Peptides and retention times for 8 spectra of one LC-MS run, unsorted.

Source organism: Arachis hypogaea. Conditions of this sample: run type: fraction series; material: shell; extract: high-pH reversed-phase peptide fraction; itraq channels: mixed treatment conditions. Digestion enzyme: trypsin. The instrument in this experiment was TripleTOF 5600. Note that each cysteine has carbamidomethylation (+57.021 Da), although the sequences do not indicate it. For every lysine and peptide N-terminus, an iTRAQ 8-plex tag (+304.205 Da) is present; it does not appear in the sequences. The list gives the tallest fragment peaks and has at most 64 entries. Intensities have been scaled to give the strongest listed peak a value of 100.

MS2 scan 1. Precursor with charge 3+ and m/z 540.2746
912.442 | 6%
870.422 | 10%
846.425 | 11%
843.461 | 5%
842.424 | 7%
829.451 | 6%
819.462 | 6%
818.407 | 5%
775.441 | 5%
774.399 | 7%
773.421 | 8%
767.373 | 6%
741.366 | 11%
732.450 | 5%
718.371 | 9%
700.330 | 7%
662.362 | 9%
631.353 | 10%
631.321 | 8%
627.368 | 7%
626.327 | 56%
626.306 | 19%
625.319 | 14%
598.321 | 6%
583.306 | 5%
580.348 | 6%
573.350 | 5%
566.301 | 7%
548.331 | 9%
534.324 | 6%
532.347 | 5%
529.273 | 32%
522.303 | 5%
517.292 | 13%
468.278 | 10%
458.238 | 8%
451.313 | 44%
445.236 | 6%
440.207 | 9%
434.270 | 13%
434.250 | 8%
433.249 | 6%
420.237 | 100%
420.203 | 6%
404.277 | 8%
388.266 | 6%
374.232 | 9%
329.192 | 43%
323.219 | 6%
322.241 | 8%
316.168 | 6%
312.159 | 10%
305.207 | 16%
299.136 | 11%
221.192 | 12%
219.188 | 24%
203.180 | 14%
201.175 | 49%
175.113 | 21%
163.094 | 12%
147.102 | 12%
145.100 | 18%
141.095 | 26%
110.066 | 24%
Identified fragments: y3 = 329.192 | y4 = 458.238 | y5 = 529.273 | y6 = 626.327 | b1 = 420.237 | b2 = 517.292 | b4 = 718.371 | b5 = 846.425 | int. PNS = 299.136 | int. FPA = 316.168
Match: DPNSQFPAEPGR, 99%
Eluted at 8.7 min

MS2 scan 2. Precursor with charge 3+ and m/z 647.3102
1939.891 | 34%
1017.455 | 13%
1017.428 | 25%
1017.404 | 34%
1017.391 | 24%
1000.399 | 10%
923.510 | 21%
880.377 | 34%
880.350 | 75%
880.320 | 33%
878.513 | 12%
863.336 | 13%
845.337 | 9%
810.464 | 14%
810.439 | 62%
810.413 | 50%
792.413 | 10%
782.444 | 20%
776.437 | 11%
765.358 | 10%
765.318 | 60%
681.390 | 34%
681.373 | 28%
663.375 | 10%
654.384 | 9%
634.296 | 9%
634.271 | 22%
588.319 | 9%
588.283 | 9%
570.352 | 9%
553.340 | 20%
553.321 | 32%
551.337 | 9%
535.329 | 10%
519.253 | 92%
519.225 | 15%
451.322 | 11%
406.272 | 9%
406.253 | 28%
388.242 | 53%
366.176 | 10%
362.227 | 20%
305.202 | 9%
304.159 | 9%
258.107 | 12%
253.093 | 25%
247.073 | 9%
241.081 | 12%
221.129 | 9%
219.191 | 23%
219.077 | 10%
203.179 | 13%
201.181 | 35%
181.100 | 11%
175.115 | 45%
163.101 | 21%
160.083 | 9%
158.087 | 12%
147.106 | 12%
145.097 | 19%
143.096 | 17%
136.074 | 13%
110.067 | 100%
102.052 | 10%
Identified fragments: y2 = 304.159 | y4 = 519.253 | y5 = 634.271 | y6 = 765.318 | y7 = 880.350 | y8 = 1017.404 | b1 = 406.253 | b2 = 553.321 | b3 = 681.390 | b4 = 810.439 | b5 = 923.510 | y7-NH3 = 863.336 | b2-H2O = 535.329 | b3-H2O = 663.375 | b4-H2O = 792.413 | int. LHD = 366.176
Match: TFQELHDMDSQER, 99%
Eluted at 15.5 min

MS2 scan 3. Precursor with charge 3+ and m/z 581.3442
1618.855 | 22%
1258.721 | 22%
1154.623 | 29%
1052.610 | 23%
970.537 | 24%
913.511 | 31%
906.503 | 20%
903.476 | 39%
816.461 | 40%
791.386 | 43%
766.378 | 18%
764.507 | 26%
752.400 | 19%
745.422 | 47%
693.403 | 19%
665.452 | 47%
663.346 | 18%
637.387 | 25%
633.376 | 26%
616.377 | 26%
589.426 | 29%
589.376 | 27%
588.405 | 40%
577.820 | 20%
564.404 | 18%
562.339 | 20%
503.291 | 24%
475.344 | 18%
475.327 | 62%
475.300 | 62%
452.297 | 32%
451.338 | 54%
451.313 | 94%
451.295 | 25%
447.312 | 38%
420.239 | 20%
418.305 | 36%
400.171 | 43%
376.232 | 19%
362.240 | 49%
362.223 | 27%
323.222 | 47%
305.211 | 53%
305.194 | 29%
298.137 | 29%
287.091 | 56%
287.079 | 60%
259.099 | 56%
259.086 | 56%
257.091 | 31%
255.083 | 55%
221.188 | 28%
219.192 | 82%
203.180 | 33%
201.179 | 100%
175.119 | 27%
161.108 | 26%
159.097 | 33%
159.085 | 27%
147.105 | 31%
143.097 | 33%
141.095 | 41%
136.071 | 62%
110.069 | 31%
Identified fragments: y1 = 175.119 | y4 = 503.291 | y5 = 616.377 | y6 = 745.422 | y7 = 816.461 | y8 = 913.511 | y9 = 970.537 | y11 = 1154.623 | y11++ = 577.820 | b1 = 362.240 | b2 = 475.327 | b3 = 588.405
Match: GLIPSGPAEISIQR, 99%
Eluted at 27.6 min

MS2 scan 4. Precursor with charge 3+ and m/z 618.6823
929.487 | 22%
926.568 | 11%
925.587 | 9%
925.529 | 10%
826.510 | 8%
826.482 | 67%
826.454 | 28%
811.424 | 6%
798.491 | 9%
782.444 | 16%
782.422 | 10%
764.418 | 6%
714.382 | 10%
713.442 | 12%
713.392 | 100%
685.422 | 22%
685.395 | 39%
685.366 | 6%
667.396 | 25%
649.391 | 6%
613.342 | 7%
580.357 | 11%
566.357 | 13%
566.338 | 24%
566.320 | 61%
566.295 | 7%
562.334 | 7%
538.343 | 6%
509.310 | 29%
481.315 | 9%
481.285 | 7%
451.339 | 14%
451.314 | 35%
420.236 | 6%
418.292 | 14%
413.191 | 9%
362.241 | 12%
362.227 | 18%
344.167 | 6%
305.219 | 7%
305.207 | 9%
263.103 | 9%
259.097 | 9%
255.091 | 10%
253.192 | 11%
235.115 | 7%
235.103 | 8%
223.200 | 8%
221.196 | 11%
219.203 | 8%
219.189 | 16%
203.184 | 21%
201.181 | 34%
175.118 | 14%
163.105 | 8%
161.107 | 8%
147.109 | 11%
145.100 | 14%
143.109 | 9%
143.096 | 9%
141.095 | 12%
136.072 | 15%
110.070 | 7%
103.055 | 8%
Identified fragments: y1 = 451.314 | y2 = 580.357 | y3 = 667.396 | y4 = 782.422 | y5 = 929.487 | b1 = 362.241 | b2 = 509.310 | b3 = 566.320 | b4 = 713.392 | b5 = 826.482 | b6 = 925.529 | y3-H2O = 649.391 | y4-H2O = 764.418 | a2 = 481.315 | a4 = 685.395 | int. FD = 263.103
Match: GFGFIVFDSEK, 99%
Eluted at 42.4 min

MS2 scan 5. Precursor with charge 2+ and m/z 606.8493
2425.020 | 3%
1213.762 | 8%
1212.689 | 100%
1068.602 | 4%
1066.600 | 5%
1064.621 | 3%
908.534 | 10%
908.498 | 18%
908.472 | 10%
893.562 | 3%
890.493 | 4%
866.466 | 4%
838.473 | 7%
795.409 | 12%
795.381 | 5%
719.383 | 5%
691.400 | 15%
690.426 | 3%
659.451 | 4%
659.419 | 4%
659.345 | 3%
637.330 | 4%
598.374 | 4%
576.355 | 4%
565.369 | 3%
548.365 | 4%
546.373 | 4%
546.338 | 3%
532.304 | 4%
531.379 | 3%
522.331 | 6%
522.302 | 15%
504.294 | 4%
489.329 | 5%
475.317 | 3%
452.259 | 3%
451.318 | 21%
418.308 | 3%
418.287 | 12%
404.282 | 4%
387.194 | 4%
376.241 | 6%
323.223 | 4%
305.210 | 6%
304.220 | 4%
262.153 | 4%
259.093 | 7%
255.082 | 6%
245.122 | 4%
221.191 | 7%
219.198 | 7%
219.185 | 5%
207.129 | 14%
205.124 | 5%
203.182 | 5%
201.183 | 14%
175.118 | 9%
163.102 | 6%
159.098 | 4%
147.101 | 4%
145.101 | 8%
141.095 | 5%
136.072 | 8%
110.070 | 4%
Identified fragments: y1 = 175.118 | y2 = 262.153 | y4 = 522.302 | y5 = 637.330 | y7 = 795.409 | b2 = 489.329 | b3 = 576.355 | b4 = 691.400 | b5 = 838.473 | y2-NH3 = 245.122 | y4-H2O = 504.294 | a3 = 548.365 | precursor = 1212.689 | whole tag = 305.210
Match: LASDFLSR, 99%
Eluted at 29.1 min

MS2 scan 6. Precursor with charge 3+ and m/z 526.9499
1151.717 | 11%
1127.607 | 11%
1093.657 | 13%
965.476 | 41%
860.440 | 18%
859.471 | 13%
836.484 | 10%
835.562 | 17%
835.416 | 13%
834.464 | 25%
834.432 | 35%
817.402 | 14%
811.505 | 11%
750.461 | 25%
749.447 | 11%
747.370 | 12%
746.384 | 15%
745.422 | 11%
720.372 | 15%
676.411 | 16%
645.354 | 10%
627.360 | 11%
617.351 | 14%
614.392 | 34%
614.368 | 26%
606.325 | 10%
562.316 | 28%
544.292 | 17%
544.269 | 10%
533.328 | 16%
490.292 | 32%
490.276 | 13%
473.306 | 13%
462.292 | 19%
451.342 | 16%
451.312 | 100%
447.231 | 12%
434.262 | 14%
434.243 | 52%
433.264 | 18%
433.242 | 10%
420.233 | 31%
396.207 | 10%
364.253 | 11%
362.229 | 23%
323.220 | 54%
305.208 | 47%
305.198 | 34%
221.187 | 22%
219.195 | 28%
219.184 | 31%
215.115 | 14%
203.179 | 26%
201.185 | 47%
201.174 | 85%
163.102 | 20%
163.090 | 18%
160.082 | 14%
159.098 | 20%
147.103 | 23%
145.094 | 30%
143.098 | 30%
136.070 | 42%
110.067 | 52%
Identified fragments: y1 = 451.312 | y2 = 614.392 | y3 = 745.422 | y4 = 859.471 | b1 = 434.262 | b2 = 562.316 | b4 = 720.372 | b5 = 834.432 | b6 = 965.476 | y7-H2O = 1127.607 | b3-H2O = 645.354 | b5-NH3 = 817.402
Match: EQTGNMYK, 99%
Eluted at 6.3 min

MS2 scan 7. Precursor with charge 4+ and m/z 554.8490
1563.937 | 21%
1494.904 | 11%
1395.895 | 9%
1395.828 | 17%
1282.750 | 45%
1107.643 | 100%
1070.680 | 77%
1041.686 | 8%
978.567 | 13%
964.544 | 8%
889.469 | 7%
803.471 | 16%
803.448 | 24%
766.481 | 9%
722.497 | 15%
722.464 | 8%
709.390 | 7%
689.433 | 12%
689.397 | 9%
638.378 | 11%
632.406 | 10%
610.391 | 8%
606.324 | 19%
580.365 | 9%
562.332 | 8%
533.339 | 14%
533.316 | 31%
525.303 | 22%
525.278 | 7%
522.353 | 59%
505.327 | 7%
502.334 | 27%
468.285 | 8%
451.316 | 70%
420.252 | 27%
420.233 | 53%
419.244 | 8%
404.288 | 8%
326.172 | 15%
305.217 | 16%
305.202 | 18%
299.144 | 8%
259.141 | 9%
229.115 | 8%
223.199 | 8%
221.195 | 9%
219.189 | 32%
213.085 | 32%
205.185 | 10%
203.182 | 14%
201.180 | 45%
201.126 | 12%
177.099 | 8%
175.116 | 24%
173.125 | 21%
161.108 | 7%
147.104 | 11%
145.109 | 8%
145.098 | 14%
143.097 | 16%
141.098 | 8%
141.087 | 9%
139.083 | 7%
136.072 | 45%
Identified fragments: y1 = 451.316 | y2 = 522.353 | y4 = 722.464 | b2 = 525.303 | b3 = 638.378 | b4 = 1070.680 | b6 = 1282.750 | b7 = 1395.828 | b8 = 1494.904 | y2-NH3 = 505.327 | b9-H2O = 1563.937 | a3 = 610.391 | int. PDL = 326.172 | Y immonium = 136.072
Match: YGIKPDLVSLAK, 99%
Eluted at 26.9 min

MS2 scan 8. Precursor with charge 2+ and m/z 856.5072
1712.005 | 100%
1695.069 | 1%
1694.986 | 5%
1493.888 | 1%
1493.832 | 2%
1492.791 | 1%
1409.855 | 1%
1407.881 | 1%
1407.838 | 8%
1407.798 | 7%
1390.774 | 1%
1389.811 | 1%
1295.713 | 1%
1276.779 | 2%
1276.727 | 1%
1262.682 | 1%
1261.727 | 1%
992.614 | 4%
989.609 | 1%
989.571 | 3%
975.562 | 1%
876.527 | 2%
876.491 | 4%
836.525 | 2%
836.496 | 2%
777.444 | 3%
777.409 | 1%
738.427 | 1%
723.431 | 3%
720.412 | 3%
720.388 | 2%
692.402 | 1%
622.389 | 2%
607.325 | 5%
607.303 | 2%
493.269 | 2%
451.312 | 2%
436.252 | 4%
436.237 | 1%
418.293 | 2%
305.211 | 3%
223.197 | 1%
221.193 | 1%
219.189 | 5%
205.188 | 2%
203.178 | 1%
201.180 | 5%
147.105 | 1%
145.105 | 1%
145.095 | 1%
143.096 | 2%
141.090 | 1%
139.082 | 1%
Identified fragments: y1 = 451.312 | y3 = 622.389 | y4 = 723.431 | y5 = 836.525 | y7 = 992.614 | y10 = 1276.727 | b1 = 436.252 | b2 = 493.269 | b3 = 607.325 | b4 = 720.412 | b5 = 777.409 | b6 = 876.491 | b7 = 989.571 | y7-NH3 = 975.562 | a4 = 692.402 | precursor = 1712.005 | whole tag = 305.211
Match: MGNIGVITGNK, 99%
Eluted at 20.6 min